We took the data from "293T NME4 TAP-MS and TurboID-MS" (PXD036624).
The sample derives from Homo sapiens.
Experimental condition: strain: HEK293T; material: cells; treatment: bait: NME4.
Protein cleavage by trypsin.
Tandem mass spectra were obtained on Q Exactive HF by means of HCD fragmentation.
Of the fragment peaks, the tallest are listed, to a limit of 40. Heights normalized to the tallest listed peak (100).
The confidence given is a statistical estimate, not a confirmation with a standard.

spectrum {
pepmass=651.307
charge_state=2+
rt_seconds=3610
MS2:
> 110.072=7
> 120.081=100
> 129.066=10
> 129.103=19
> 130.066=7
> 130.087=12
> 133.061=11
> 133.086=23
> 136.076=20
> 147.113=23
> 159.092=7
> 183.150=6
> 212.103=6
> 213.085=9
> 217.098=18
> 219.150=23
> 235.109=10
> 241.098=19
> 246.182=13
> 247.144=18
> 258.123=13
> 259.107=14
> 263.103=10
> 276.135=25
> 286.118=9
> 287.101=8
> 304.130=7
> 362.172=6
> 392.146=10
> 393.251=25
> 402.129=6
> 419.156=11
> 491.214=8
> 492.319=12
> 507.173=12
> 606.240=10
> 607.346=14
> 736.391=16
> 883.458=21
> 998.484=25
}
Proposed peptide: (ac)-NFDFEDVFVK
P(correct): 0.70
Not ruled out: n/a
Neutral mass: 1300.599 Da
Fragment matches: 147.113 -> y1 +K; 246.182 -> y2 +V; 393.251 -> y3 +F; 492.319 -> y4 +V; 607.346 -> y5 +D; 736.391 -> y6 +E; 883.458 -> y7 +F; 998.484 -> y8 +D; 304.130 -> b2 +(ac)-NF; 419.156 -> b3 +D; 129.103 -> y1-H2O; 130.087 -> y1-NH3; 286.118 -> b2-H2O; 287.101 -> b2-NH3; 402.129 -> b3-NH3; 129.066 -> a1; 276.135 -> a2; 219.150 -> internal-VF-CO; 235.109 -> internal-FD-CO; 247.144 -> internal-VF; 263.103 -> internal-FD; 362.172 -> internal-DVF; 392.146 -> internal-DFE; 491.214 -> internal-FEDV; 507.173 -> internal-DFED; 120.081 -> imm(F)